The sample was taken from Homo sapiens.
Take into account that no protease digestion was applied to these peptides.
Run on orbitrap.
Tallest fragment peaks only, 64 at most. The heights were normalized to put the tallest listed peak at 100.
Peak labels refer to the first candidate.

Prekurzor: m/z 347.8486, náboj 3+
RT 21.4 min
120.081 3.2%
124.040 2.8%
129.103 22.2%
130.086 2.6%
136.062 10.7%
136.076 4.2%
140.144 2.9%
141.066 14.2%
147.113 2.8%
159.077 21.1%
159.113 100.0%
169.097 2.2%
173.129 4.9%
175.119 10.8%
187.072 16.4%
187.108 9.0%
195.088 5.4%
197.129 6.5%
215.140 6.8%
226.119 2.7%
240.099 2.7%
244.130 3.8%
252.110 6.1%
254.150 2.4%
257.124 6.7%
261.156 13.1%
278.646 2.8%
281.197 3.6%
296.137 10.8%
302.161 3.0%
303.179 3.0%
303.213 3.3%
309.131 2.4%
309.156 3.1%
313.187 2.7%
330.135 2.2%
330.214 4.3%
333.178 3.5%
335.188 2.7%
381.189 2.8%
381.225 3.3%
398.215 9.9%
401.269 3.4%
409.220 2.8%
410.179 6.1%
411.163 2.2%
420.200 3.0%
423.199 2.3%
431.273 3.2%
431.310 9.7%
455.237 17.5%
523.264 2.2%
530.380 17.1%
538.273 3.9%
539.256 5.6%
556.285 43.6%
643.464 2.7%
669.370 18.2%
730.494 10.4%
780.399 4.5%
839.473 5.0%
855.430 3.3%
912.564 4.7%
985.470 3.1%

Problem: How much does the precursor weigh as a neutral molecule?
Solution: Neutral mass: 1040.524 Da; formula: (m/z − 1.00728) × 3.

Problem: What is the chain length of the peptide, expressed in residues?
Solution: Number of residues: 10.

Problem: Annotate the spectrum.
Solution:
m/z 159.11: a2
m/z 556.29: y5
m/z 129.10: y1-18
m/z 159.08: internal TG
m/z 669.37: y6
m/z 455.24: y4
m/z 187.07: internal GE
m/z 141.07: internal TG-18
m/z 261.16: y2
m/z 296.14: internal TGH
m/z 398.22: y3
m/z 187.11: b2
m/z 215.14: internal IT
m/z 197.13: internal IT-18
m/z 252.11: internal HN
m/z 410.18: internal TGHN
m/z 539.26: y5-17
m/z 195.09: internal GH
m/z 780.40: y7-18
m/z 538.27: y5-18
m/z 244.13: b3
m/z 855.43: y8
m/z 147.11: y1
m/z 409.22: internal ITGH
m/z 278.65: y5(2+)
m/z 381.19: y3-17
m/z 226.12: b3-18
m/z 335.19: y6(2+)
m/z 130.09: y1-17
m/z 309.13: internal GHN
m/z 169.10: b2-18

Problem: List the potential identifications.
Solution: SVGEITGHNK - almost certain, 99%